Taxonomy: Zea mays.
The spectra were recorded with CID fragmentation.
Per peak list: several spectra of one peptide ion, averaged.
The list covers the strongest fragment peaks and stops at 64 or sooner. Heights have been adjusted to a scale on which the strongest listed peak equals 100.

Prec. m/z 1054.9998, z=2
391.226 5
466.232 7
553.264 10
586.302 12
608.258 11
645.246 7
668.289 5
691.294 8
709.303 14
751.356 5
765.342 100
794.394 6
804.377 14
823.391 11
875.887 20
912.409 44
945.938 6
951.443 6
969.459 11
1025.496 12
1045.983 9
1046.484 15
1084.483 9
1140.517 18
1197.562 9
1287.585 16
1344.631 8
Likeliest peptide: FASSSQTLFDLFPDSFGSR - 99%
Theoretical neutral mass: 2107.9851 Da
Matched intensity: 85%
Marked peaks: 466.23 [y4], 553.26 [y5], 608.26 [b6], 668.29 [y6], 691.29 [b7-H2O], 709.30 [b7], 751.36 [y13²⁺], 765.34 [y7], 804.38 [b8-H2O], 912.41 [y8], 945.94 [y17²⁺], 951.44 [b9-H2O], 969.46 [b9], 1025.50 [y9], 1045.98 [precursor-H2O²⁺], 1046.48 [precursor-NH3²⁺], 1084.48 [b10], 1140.52 [y10], 1197.56 [b11], 1287.59 [y11], 1344.63 [b12]